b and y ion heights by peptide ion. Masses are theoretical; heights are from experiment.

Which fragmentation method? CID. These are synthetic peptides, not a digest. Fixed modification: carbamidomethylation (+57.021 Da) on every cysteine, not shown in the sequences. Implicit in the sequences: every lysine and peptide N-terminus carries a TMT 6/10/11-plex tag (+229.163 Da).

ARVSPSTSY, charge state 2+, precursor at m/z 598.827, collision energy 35
182.081; 7 "y1" | 269.113; 22 "y2" | 301.207; 2 "b1" | 322.208; 6 "b4^2+" | 370.161; 5 "y3" | 414.250; 13 "b6^2+" | 457.308; 11 "b2" | 464.774; 36 "b7^2+"
508.290; 100 "b8^2+" | 554.246; 20 "y5" | 556.377; 9 "b3" | 641.278; 7 "y6" | 643.409; 16 "b4" | 827.494; 12 "b6" | 896.447; 5 "y8" | 928.541; 18 "b7"
1015.573; 10 "b8"

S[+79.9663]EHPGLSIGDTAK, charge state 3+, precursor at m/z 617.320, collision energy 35
332.139; 3 "b3^2+" | 360.708; 6 "y5^2+" | 376.276; 24 "y1" | 380.665; 2 "b4^2+" | 397.169; 3 "b1" | 409.176; 12 "b5^2+" | 417.250; 9 "y6^2+" | 447.313; 25 "y2"
460.766; 8 "y7^2+" | 465.718; 44 "b6^2+" | 509.234; 13 "b7^2+" | 517.308; 5 "y8^2+" | 526.211; 3 "b2" | 545.819; 10 "y9^2+" | 548.361; 37 "y3" | 565.776; 28 "b8^2+"
594.287; 100 "b9^2+" | 651.800; 39 "b10^2+" | 662.875; 7 "y11^2+" | 663.387; 73 "y4" | 702.324; 21 "b11^2+" | 720.409; 86 "y5" | 727.396; 3 "y12^2+" | 737.842; 8 "b12^2+"
817.344; 2 "b5" | 833.493; 16 "y6" | 920.525; 15 "y7" | 930.428; 3 "b6" | 1033.609; 1 "y8" | 1090.631; 1 "y9"

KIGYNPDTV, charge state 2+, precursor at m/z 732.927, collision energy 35
431.214; 5 "y4" | 460.802; 5 "b4^2+" | 517.824; 42 "b5^2+" | 545.257; 2 "y5" | 566.350; 8 "b6^2+" | 587.428; 10 "b1" | 623.863; 100 "b7^2+" | 674.387; 21 "b8^2+"
700.512; 10 "b2" | 757.534; 2 "b3" | 878.425; 3 "y8" | 920.597; 7 "b4" | 1034.640; 24 "b5"

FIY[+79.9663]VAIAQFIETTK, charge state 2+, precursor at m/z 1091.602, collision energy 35
376.276; 79 "y1" | 377.239; 39 "b1" | 477.323; 10 "y2" | 490.323; 34 "b2" | 548.316; 3 "y7^2+" | 578.371; 18 "y3" | 583.835; 9 "y8^2+" | 640.377; 5 "y9^2+"
707.414; 22 "y4" | 725.429; 5 "y11^2+" | 733.352; 36 "b3" | 820.498; 28 "y5" | 832.421; 41 "b4" | 846.944; 12 "y12^2+" | 903.458; 57 "b5" | 967.566; 40 "y6"
1016.542; 100 "b6" | 1095.625; 8 "y7" | 1166.662; 53 "y8" | 1215.638; 23 "b8" | 1279.746; 23 "y9" | 1350.783; 39 "y10" | 1362.706; 17 "b9" | 1449.851; 12 "y11"
1475.790; 12 "b10" | 1604.833; 16 "b11" | 1692.881; 14 "y12" | 1705.880; 1 "b12" | 1805.965; 12 "y13" | 1806.928; 8 "b13"

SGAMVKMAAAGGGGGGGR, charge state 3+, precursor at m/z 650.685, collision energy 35
230.617; 26 "y6^2+" | 289.162; 5 "y3" | 317.202; 8 "b1" | 346.183; 3 "y4" | 358.675; 3 "y10^2+" | 374.224; 5 "b2" | 403.205; 5 "y5" | 445.261; 18 "b3"
459.714; 2 "y12^2+" | 460.226; 6 "y6" | 517.248; 56 "y7" | 574.269; 50 "y8" | 576.301; 34 "b4" | 582.338; 94 "b7^2+" | 617.856; 100 "b8^2+" | 638.343; 44 "y13^2+"
653.375; 32 "b9^2+" | 675.370; 24 "b5" | 687.877; 23 "y14^2+" | 688.893; 71 "b10^2+" | 716.343; 55 "y10" | 717.404; 47 "b11^2+" | 745.915; 19 "b12^2+" | 753.398; 29 "y15^2+"
774.426; 19 "b13^2+" | 787.381; 55 "y11" | 788.916; 29 "y16^2+" | 802.936; 23 "b14^2+" | 817.427; 34 "y17^2+" | 831.447; 16 "b15^2+" | 859.958; 24 "b16^2+" | 888.469; 56 "b17^2+"
918.421; 32 "y12" | 1032.628; 2 "b6" | 1275.679; 3 "y13"

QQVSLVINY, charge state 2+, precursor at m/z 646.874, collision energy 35
296.124; 36 "y2" | 409.208; 38 "y3" | 486.287; 4 "b2" | 508.277; 12 "y4" | 585.356; 20 "b3" | 621.361; 4 "y5" | 672.388; 7 "b4" | 708.393; 7 "y6"
785.472; 32 "b5" | 884.540; 100 "b6" | 935.520; 1 "y8" | 997.624; 88 "b7" | 1111.667; 3 "b8"

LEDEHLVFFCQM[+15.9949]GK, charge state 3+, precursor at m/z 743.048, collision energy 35
343.254; 2 "b1" | 354.699; 4 "y4^2+" | 376.276; 8 "y1" | 427.216; 82 "b5^2+" | 433.297; 55 "y2" | 434.715; 23 "y5^2+" | 472.297; 3 "b2" | 483.758; 92 "b6^2+"
508.249; 11 "y6^2+" | 533.293; 100 "b7^2+" | 580.333; 33 "y3" | 581.783; 22 "y7^2+" | 587.324; 53 "b3" | 606.827; 84 "b8^2+" | 631.317; 8 "y8^2+" | 680.361; 34 "b9^2+"
687.859; 9 "y9^2+" | 708.391; 32 "y4" | 716.366; 45 "b4" | 756.389; 3 "y10^2+" | 760.376; 18 "b10^2+" | 820.910; 23 "y11^2+" | 824.406; 47 "b11^2+" | 853.425; 25 "b5"
868.422; 53 "y5" | 897.923; 41 "b12^2+" | 926.434; 11 "b13^2+" | 966.509; 15 "b6" | 1015.490; 47 "y6" | 1065.578; 28 "b7" | 1162.559; 42 "y7" | 1212.646; 9 "b8"
1261.627; 8 "y8" | 1359.715; 4 "b9" | 1374.711; 1 "y9" | 1519.745; 1 "b10"

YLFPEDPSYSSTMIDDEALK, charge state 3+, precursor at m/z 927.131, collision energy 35
345.223; 4 "y4^2+" | 376.276; 91 "y1" | 393.234; 7 "b1" | 402.737; 2 "y5^2+" | 460.250; 2 "y6^2+" | 489.360; 44 "y2" | 506.318; 24 "b2" | 516.792; 4 "y7^2+"
560.397; 33 "y3" | 582.313; 4 "y8^2+" | 632.836; 11 "y9^2+" | 653.386; 100 "b3" | 676.352; 4 "y10^2+" | 689.440; 20 "y4" | 719.868; 2 "y11^2+" | 750.439; 13 "b4"
801.400; 9 "y12^2+" | 804.466; 24 "y5" | 844.916; 4 "y13^2+" | 879.481; 27 "b5" | 893.443; 11 "y14^2+" | 919.493; 18 "y6" | 950.956; 11 "y15^2+" | 994.508; 40 "b6"
1015.477; 7 "y16^2+" | 1032.578; 38 "y7" | 1064.004; 9 "y17^2+" | 1091.561; 4 "b7" | 1137.538; 4 "y18^2+" | 1163.618; 11 "y8" | 1178.593; 9 "b8" | 1194.080; 9 "y19^2+"
1264.666; 4 "y9" | 1341.656; 18 "b9" | 1428.688; 7 "b10" | 1438.730; 2 "y11" | 1515.720; 4 "b11" | 1616.768; 4 "b12" | 1747.809; 9 "b13" | 1785.878; 4 "y14"
1860.893; 2 "b14"